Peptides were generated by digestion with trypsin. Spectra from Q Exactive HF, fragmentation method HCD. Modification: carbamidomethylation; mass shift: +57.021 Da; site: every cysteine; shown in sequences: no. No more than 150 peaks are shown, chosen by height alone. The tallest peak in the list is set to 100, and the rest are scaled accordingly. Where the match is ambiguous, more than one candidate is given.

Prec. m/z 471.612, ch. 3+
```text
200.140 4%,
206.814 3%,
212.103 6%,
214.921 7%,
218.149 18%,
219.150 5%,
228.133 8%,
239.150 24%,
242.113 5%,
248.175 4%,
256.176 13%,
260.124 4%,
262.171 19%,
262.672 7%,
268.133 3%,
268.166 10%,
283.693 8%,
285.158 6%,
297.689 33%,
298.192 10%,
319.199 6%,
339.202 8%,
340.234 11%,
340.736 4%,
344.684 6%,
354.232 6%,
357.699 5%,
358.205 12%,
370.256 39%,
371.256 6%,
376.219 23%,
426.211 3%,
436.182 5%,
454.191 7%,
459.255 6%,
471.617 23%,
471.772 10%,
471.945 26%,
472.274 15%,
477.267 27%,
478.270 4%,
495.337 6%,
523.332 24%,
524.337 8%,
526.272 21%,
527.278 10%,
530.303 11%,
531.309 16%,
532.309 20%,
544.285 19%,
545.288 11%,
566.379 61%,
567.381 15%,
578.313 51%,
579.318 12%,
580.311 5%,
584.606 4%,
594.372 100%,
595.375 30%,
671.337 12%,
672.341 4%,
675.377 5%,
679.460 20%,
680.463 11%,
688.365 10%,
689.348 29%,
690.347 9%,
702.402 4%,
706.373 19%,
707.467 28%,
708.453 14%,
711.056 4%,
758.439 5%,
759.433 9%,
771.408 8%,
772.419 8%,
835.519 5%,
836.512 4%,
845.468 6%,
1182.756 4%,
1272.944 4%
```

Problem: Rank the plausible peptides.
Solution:
1) VRPK[Acetyl]ALQTTGTAK [99%]

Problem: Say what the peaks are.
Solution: 200.140 is y2-18, 218.149 is y2, 219.150 is y2 13C, 239.150 is b2-17, 242.113 is int. TTG-18, 256.176 is b2, 260.124 is int. TTG, 262.171 is b4^2, 262.672 is b4^2 13C, 268.166 is int. PK[Acetyl], 297.689 is b5^2, 298.192 is b5^2 13C, 319.199 is y3, 339.202 is int. PK[Acetyl]A, 344.684 is y7-18^2, 354.232 is b6^2, 358.205 is y4-18, 376.219 is y4, 459.255 is y5-18, 477.267 is y5, 478.270 is y5 13C, 495.337 is a4, 523.332 is b4, 524.337 is b4 13C, 566.379 is a5, 567.381 is a5 13C, 578.313 is y6, 579.318 is y6 13C, 594.372 is b5, 595.375 is b5 13C, 688.365 is y7-18, 689.348 is y7-17, 690.347 is y7-17 13C, 706.373 is y7, 835.519 is b7

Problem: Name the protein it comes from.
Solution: Nuclear pore complex protein Nup98-Nup96 (NUP98, P52948), residues 560 to 572.

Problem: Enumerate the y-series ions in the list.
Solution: y2, y3, y4, y5, y6 and y7.

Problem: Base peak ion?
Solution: The ion observed at m/z 594.372 is b5. It represents the first 5 residues (VRPKA), charge 1+.